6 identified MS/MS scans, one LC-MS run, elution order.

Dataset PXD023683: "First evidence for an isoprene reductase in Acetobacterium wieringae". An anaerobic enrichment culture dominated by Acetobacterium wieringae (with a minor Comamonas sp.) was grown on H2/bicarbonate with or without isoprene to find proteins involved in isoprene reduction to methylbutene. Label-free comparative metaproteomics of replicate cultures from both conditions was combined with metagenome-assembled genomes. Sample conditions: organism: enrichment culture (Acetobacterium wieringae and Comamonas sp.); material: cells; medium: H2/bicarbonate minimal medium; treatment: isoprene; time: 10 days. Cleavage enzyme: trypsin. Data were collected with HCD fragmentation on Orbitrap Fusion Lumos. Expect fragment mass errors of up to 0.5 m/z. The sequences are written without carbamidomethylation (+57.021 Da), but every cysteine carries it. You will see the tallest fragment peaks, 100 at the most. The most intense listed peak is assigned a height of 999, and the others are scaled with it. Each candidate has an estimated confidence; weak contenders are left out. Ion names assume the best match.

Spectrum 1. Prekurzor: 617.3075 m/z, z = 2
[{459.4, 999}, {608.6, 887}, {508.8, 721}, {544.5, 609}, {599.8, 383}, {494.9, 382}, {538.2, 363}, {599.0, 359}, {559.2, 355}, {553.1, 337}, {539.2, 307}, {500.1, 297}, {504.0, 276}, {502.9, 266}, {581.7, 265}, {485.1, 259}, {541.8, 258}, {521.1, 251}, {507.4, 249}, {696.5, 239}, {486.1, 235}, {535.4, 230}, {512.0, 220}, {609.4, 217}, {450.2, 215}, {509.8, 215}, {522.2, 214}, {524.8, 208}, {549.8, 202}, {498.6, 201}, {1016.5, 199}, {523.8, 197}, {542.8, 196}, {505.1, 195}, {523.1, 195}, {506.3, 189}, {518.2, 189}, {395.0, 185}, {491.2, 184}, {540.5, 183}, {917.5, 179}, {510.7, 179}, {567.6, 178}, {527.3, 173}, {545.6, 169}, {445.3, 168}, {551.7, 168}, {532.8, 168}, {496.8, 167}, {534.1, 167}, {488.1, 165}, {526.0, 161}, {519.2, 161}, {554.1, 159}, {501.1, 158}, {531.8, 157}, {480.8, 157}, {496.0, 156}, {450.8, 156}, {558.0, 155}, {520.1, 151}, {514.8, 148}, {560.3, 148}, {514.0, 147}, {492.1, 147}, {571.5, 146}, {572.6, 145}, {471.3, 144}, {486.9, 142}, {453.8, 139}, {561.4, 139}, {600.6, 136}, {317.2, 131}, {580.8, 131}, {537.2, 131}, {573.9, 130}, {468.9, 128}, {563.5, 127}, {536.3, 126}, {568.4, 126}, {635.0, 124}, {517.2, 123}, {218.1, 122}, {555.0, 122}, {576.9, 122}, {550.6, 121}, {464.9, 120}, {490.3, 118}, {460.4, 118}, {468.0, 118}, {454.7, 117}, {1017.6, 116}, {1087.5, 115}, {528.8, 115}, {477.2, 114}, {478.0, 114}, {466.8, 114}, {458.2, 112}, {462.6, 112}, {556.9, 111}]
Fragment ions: 218.1 -> y2 +AK, 317.2 -> y3 +V, 445.3 -> y4 +Q, 559.2 -> y5 +N, 696.5 -> y6 +H, 553.1 -> y9++ +RHD, 538.2 -> b4, 917.5 -> b7 +HNQ, 459.4 -> b7++, 1016.5 -> b8 +V, 508.8 -> b8++, 544.5 -> b9++ +A, 521.1 -> b4-NH3, 1087.5 -> b9 or y9-NH3, 608.6 -> precursor-H2O++, 560.3 -> y5 iso1, 1017.6 -> b8 iso1
Candidates, best first:
  ERHDHNQVAK: 0.99
Modifications: none
Theoretical neutral mass: 1232.6010 Da
Mass error: -0.5 ppm
Matched intensity: 29%

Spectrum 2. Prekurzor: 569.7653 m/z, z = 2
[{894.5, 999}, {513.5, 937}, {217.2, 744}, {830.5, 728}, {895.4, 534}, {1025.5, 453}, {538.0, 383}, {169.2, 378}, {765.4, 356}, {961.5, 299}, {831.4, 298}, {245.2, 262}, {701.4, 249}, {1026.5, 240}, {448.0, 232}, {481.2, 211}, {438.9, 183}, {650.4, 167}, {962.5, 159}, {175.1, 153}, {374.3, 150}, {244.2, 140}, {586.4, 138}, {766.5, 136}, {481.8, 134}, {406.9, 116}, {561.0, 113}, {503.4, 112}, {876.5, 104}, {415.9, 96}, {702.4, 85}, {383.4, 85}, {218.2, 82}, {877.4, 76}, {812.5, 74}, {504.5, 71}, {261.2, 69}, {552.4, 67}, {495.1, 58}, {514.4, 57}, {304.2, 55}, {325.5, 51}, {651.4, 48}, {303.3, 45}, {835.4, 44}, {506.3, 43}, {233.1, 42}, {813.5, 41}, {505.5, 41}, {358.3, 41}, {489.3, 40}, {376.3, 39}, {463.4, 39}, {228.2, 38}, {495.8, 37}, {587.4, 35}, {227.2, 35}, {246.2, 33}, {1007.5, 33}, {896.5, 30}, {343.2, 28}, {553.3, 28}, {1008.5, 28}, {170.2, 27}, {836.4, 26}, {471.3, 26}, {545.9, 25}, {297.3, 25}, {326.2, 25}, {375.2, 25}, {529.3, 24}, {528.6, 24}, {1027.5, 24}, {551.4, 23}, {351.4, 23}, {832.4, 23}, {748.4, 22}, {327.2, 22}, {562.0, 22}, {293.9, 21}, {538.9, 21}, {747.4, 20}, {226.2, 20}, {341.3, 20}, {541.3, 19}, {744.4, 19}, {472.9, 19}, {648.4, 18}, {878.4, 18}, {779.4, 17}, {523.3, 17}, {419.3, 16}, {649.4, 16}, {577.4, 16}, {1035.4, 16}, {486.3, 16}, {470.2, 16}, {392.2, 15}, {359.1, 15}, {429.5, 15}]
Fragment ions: 175.1 -> y1 +R, 303.3 -> y2 +K, 503.4 -> y4 +EA, 650.4 -> y5 +M[Oxidation], 765.4 -> y6 +D, 383.4 -> y6++, 894.5 -> y7 +E, 448.0 -> y7++, 1025.5 -> y8 +M, 513.5 -> y8++, 245.2 -> b2 +IM, 489.3 -> b4 +ED, 836.4 -> b7 +M[Oxidation]EA, 748.4 -> y6-NH3, 876.5 -> y7-H2O, 438.9 -> y7-H2O++, 1007.5 -> y8-H2O, 227.2 -> b2-H2O, 471.3 -> b4-H2O, 217.2 -> a2, 374.3 -> y3 or b3, 561.0 -> precursor-H2O++, 651.4 -> y5 iso1, 766.5 -> y6 iso1, 895.4 -> y7 iso1, 1026.5 -> y8 iso1
Candidates, best first:
  IMEDM[Oxidation]EAKR: 0.99
Modifications: oxidation on M5
Theoretical neutral mass: 1137.5158 Da
Mass error: +0.2 ppm
Matched intensity: 54%

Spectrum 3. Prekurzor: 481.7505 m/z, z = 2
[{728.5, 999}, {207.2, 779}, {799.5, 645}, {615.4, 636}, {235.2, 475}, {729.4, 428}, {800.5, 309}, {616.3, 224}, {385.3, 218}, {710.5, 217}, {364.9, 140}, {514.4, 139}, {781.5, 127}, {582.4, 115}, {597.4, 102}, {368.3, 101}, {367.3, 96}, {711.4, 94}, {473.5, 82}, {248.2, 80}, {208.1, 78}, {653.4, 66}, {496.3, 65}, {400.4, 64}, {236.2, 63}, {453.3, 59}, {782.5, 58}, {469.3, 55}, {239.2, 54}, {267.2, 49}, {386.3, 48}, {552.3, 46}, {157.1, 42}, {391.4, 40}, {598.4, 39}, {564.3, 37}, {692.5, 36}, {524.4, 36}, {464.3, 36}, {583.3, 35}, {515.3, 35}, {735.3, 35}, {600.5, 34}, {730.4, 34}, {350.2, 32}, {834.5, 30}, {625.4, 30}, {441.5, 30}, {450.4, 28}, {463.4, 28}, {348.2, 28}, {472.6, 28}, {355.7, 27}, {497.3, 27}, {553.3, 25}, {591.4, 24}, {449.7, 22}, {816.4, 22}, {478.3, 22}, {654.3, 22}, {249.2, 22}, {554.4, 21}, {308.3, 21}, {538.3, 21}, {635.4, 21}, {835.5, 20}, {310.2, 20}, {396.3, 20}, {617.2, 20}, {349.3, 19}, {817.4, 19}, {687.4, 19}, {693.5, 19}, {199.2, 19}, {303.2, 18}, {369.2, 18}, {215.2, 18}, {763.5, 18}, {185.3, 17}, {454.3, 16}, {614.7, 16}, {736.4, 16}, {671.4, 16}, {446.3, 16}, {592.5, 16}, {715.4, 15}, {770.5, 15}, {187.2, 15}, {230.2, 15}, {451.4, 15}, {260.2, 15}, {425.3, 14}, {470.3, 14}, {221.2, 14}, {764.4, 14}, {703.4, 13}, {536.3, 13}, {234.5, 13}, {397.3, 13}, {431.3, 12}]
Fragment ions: 248.2 -> y2 +TK, 385.3 -> y3 +H, 514.4 -> y4 +E, 615.4 -> y5 +T, 728.5 -> y6 +L, 364.9 -> y6++, 799.5 -> y7 +A, 235.2 -> b2 +YA, 348.2 -> b3 +L, 816.4 -> b7, 367.3 -> y3-H2O, 368.3 -> y3-NH3, 496.3 -> y4-H2O, 597.4 -> y5-H2O, 710.5 -> y6-H2O, 781.5 -> y7-H2O, 207.2 -> a2, 369.2 -> y3-NH3 iso1, 386.3 -> y3 iso1, 515.3 -> y4 iso1, 616.3 -> y5 iso1, 729.4 -> y6 iso1, 800.5 -> y7 iso1
Candidates, best first:
  YALTEHTK: 0.99
Modifications: none
Theoretical neutral mass: 961.4869 Da
Mass error: -0.5 ppm
Matched intensity: 72%

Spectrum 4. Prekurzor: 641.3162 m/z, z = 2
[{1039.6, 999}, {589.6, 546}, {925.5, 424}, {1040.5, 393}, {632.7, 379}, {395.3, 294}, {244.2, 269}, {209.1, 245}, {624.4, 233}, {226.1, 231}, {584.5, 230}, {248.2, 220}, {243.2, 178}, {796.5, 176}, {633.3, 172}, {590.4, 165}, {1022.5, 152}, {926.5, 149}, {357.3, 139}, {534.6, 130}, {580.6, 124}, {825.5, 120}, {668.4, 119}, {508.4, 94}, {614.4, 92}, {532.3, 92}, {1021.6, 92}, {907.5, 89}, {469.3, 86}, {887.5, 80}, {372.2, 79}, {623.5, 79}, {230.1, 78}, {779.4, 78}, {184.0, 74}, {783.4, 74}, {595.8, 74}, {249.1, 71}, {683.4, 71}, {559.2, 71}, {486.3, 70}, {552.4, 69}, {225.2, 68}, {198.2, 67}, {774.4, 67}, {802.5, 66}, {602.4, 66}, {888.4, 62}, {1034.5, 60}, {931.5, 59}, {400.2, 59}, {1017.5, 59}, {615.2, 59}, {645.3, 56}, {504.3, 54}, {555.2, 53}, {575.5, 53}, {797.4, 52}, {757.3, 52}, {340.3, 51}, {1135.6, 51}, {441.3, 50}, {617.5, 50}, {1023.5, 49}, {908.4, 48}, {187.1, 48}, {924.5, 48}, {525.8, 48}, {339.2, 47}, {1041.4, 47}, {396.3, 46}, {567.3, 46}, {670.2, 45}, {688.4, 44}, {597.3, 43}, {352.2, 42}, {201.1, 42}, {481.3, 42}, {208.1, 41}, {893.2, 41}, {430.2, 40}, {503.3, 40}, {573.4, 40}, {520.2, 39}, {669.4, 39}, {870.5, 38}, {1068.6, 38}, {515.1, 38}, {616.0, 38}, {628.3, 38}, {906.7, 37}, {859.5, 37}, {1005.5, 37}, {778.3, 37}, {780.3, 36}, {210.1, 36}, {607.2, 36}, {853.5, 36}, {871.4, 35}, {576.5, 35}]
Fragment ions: 248.2 -> y2 +TK, 395.3 -> y3 +F, 508.4 -> y4 +I, 668.4 -> y5 +C, 796.5 -> y6 +Q, 925.5 -> y7 +E, 1039.6 -> y8 +N, 584.5 -> y9++ +K, 243.2 -> b2 +NK, 357.3 -> b3 +N, 486.3 -> b4 +E, 614.4 -> b5 +Q, 774.4 -> b6 +C, 887.5 -> b7 +I, 1034.5 -> b8 +F, 1135.6 -> b9 +T, 779.4 -> y6-NH3, 907.5 -> y7-H2O, 1021.6 -> y8-H2O, 1022.5 -> y8-NH3, 225.2 -> b2-H2O, 226.1 -> b2-NH3, 339.2 -> b3-H2O, 340.3 -> b3-NH3, 469.3 -> b4-NH3, 597.3 -> b5-NH3, 757.3 -> b6-NH3, 870.5 -> b7-NH3, 1017.5 -> b8-NH3, 859.5 -> a7, 632.7 -> precursor-H2O++, 396.3 -> y3 iso1, 669.4 -> y5 iso1, 780.3 -> y6-NH3 iso1, 797.4 -> y6 iso1, 926.5 -> y7 iso1, 1023.5 -> y8-NH3 iso1, 1040.5 -> y8 iso1
Candidates, best first:
  NKNEQCIFTK: 0.99
Modifications: only the fixed ones
Theoretical neutral mass: 1280.6183 Da
Mass error: -0.4 ppm
Matched intensity: 54%

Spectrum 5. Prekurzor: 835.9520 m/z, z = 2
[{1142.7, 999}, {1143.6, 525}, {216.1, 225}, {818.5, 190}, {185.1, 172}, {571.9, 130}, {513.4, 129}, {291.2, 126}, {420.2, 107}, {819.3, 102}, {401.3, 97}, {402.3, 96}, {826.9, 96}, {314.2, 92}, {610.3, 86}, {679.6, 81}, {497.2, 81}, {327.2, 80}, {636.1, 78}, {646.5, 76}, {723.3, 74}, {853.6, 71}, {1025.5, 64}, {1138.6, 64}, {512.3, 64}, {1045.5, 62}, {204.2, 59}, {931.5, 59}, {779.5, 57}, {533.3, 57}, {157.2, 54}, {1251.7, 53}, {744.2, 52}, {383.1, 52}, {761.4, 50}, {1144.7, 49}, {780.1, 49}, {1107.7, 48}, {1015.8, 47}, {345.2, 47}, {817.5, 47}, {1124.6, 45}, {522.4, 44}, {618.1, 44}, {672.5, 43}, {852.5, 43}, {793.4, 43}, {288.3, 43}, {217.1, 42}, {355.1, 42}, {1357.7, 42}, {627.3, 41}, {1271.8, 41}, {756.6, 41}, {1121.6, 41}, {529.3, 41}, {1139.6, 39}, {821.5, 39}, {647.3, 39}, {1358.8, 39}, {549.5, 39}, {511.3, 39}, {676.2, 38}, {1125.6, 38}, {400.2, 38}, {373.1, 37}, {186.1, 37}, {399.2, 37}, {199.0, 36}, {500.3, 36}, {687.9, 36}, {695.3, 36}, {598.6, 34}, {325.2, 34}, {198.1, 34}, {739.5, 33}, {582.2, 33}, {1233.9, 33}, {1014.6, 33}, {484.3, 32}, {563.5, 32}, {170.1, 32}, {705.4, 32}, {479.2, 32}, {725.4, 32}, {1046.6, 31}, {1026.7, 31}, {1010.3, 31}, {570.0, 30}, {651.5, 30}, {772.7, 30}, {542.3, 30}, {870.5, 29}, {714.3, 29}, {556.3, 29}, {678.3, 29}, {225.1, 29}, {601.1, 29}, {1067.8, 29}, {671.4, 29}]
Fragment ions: 204.2 -> y2 +GK, 291.2 -> y3 +S, 420.2 -> y4 +E, 533.3 -> y5 +I, 646.5 -> y6 +L, 761.4 -> y7 +D, 818.5 -> y8 +G, 931.5 -> y9 +I, 1045.5 -> y10 +N, 1142.7 -> y11 +P, 571.9 -> y11++, 1357.7 -> y13 +SK, 679.6 -> y13++, 185.1 -> b2 +LA, 314.2 -> b3 +E, 401.3 -> b4 +S, 529.3 -> b5 +K, 853.6 -> b8 +PNI, 1025.5 -> b10 +GD, 513.4 -> b10++, 1138.6 -> b11 +L, 1251.7 -> b12 +I, 1124.6 -> y11-H2O, 511.3 -> b5-H2O, 512.3 -> b5-NH3, 723.3 -> b7-NH3, 1121.6 -> b11-NH3, 157.2 -> a2, 826.9 -> precursor-H2O++, 647.3 -> y6 iso1, 819.3 -> y8 iso1, 1046.6 -> y10 iso1, 1139.6 -> b11 iso1, 1143.6 -> y11 iso1, 1358.8 -> y13 iso1
Candidates, best first:
  LAESKPNIGDLIESGK: 0.99
Modifications: none
Theoretical neutral mass: 1669.8887 Da
Mass error: +0.5 ppm
Matched intensity: 58%

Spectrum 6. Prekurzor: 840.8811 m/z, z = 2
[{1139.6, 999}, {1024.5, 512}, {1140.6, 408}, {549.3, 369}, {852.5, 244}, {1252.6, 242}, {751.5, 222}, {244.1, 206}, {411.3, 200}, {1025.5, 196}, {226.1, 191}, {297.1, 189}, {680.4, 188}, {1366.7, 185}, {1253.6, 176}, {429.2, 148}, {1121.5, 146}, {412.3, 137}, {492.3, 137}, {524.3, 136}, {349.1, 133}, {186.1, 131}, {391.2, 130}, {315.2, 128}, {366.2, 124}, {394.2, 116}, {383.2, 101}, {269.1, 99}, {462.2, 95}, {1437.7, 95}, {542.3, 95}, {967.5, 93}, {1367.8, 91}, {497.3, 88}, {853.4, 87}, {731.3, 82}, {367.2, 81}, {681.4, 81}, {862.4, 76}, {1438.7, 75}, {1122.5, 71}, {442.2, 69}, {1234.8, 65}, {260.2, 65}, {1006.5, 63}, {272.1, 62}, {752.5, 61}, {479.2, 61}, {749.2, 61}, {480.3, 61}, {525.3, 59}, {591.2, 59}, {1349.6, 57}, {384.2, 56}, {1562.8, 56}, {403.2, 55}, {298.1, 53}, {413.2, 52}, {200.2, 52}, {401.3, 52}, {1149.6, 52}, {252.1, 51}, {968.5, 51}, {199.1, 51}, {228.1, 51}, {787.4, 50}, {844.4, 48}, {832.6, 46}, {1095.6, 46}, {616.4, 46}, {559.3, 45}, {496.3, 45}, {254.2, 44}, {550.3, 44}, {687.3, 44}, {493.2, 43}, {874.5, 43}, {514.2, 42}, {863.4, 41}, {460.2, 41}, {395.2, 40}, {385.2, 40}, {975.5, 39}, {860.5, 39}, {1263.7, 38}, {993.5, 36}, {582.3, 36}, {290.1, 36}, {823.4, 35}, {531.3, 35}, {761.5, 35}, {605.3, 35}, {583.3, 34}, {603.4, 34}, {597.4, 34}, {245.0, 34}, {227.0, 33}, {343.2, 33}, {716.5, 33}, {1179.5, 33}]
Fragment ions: 260.2 -> y2 +LK, 391.2 -> y3 +M, 492.3 -> y4 +T, 549.3 -> y5 +G, 680.4 -> y6 +M, 751.5 -> y7 +A, 852.5 -> y8 +T, 967.5 -> y9 +D, 1024.5 -> y10 +G, 1139.6 -> y11 +D, 1252.6 -> y12 +I, 1366.7 -> y13 +N, 1437.7 -> y14 +A, 244.1 -> b2 +EN, 315.2 -> b3 +A, 429.2 -> b4 +N, 542.3 -> b5 +I, 531.3 -> y5-H2O, 1006.5 -> y10-H2O, 1121.5 -> y11-H2O, 1349.6 -> y13-NH3, 226.1 -> b2-H2O, 297.1 -> b3-H2O, 411.3 -> b4-H2O, 524.3 -> b5-H2O, 401.3 -> a4, 514.2 -> a5, 493.2 -> y4 iso1, 550.3 -> y5 iso1, 681.4 -> y6 iso1, 752.5 -> y7 iso1, 853.4 -> y8 iso1, 968.5 -> y9 iso1, 1025.5 -> y10 iso1, 1140.6 -> y11 iso1, 1253.6 -> y12 iso1, 1367.8 -> y13 iso1, 1438.7 -> y14 iso1
Candidates, best first:
  ENANIDGDTAMGTMLK: 0.99
Modifications: none
Theoretical neutral mass: 1679.7495 Da
Mass error: -1.1 ppm
Matched intensity: 64%